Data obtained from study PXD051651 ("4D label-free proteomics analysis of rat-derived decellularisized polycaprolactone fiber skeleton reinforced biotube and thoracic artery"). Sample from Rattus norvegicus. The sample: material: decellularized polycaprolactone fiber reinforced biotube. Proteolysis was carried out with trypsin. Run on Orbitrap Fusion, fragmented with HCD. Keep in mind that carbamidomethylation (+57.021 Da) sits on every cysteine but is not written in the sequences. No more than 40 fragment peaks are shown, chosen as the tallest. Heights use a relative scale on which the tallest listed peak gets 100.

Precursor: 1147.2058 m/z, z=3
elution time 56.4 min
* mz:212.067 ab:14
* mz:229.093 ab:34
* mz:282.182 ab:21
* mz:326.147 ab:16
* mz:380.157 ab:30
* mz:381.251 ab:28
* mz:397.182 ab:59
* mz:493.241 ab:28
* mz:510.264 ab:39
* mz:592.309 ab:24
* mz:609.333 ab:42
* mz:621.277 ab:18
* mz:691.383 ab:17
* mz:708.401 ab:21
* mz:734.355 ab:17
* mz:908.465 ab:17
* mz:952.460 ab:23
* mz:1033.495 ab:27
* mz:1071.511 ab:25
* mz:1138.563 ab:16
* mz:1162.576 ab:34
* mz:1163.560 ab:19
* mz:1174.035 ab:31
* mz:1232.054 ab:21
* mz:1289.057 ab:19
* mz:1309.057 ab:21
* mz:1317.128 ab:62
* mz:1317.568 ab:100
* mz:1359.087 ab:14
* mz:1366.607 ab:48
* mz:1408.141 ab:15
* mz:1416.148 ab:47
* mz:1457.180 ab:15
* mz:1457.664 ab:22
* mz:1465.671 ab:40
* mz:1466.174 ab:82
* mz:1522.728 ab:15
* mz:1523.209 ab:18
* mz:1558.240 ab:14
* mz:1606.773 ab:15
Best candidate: NNPAIVVVGNN(deam)GQINYDHQNDGATQALASCQR (medium); else NNPAIVVVGN(deam)NGQINYDHQNDGATQALASCQR (very low)
These differ only in where the modification sits.
Precursor neutral mass: 3438.596 Da
Ion assignments for the leading candidate: 1466.17 [y27²⁺ 13C] | 397.18 [b4] | 1366.61 [y25²⁺] | 1416.15 [y26²⁺] | 609.33 [b6] | 1465.67 [y27²⁺] | 510.26 [b5] | 229.09 [b2] | 1162.58 [y11] | 1174.04 [y21²⁺] | 380.16 [b4-NH3] | 493.24 [b5-NH3] | 381.25 [int PAIV] | 592.31 [b6-NH3] | 952.46 [b18-NH3²⁺] | 282.18 [int PAI] | 708.40 [b7] | 621.28 [y5] | 734.36 [y6] | 691.38 [b7-NH3] | 326.15 [b3] | 1457.18 [y27-NH3²⁺] | 212.07 [b2-NH3]